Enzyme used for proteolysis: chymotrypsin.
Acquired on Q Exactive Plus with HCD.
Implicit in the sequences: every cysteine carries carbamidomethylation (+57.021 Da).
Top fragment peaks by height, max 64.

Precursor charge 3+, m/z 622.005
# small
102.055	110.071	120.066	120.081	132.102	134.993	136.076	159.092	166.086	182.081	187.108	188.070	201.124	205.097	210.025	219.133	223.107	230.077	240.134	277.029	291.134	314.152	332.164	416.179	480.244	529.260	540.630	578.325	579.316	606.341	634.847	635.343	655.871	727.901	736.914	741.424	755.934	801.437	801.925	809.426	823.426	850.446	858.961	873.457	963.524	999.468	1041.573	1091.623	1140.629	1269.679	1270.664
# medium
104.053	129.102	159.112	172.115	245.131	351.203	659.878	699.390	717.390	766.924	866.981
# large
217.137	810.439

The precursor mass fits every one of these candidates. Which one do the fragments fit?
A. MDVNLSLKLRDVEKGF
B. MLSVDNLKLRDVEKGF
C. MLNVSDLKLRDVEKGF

Option B, MLSVDNLKLRDVEKGF. Count the b and y ions that match: 9 for A, 15 for B and 11 for C.

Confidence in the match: near certain, 99%
Interpreted peaks: 166.086 y1 +F | 223.107 y2 +G | 351.203 y3 +K | 480.244 y4 +E | 579.316 y5 +V | 850.446 y7 +RD | 963.524 y8 +L | 1091.623 y9 +K | 659.878 y11 2+ +NL | 717.390 y12 2+ +D | 766.924 y13 2+ +V | 810.439 y14 2+ +S | 540.630 y14 3+ | 866.981 y15 2+ +L | 578.325 y15 3+ | 245.131 b2 +ML | 332.164 b3 +S | 205.097 y2-H2O | 801.437 y14-H2O 2+ | 801.925 y14-NH3 2+ | 314.152 b3-H2O | 217.137 a2 | 159.112 internal SV-CO | 187.108 internal SV | 201.124 internal LS | 230.077 internal DN | 416.179 internal SVDN | 102.055 immonium E | 104.053 immonium M | 120.081 immonium F